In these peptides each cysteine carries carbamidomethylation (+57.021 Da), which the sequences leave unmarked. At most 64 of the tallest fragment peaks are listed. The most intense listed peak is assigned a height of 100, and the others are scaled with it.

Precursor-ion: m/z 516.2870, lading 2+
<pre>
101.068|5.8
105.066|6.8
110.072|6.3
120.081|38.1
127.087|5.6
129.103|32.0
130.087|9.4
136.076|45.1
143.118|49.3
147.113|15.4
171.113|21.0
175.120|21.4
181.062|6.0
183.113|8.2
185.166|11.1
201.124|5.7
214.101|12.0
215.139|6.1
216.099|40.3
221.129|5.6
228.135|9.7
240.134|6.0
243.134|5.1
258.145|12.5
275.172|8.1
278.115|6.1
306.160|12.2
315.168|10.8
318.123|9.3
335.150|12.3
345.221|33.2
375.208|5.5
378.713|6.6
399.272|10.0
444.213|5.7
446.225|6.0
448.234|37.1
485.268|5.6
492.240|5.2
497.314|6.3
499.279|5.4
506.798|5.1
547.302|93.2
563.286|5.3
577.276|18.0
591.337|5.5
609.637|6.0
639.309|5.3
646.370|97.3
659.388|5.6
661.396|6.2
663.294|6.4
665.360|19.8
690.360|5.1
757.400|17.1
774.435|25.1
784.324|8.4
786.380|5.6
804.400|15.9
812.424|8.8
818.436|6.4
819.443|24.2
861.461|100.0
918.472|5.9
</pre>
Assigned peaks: {"y1 +R": 175.120, "y2 +C": 335.150, "y3 +L": 448.234, "y4 +V": 547.302, "y5 +V": 646.370, "y6 +Q": 774.435, "y7 +S": 861.461, "b2 +GI": 171.113, "b3 +S": 258.145, "b5 +QV": 485.268, "y2-17": 318.123, "y6-17": 757.400, "b3-18": 240.134, "a2": 143.118, "internal IS-18": 183.113, "internal IS": 201.124, "internal SQ": 216.099, "internal QV": 228.135, "internal SQV": 315.168}
Match: GISQVVLCR
ID confidence: high, 99%
Other candidates: none
Modifications: only the fixed ones | Elemental formula: C43H78N14O13S | Calculated mass: 1030.5593 Da | Bond coverage: 7 of 8 | From protein: Sidoreflexin (g.35919, A0A1B6GBQ1) | Location: 195-203 | Measured neutral mass: 1030.559 Da | Order not fixed by the main ion series: G1-I2

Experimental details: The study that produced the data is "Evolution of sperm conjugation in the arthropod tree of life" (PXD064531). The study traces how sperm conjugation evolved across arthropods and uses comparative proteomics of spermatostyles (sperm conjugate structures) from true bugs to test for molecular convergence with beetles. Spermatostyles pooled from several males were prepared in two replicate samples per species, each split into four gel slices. Experimental condition: organism: Cuerna striata; material: spermatostyles (pooled from several males); extract: SDS-PAGE gel slice, in-gel tryptic digest; fraction: gel slice 3. Protease used: trypsin. Tandem mass spectra were obtained on Orbitrap Fusion Lumos.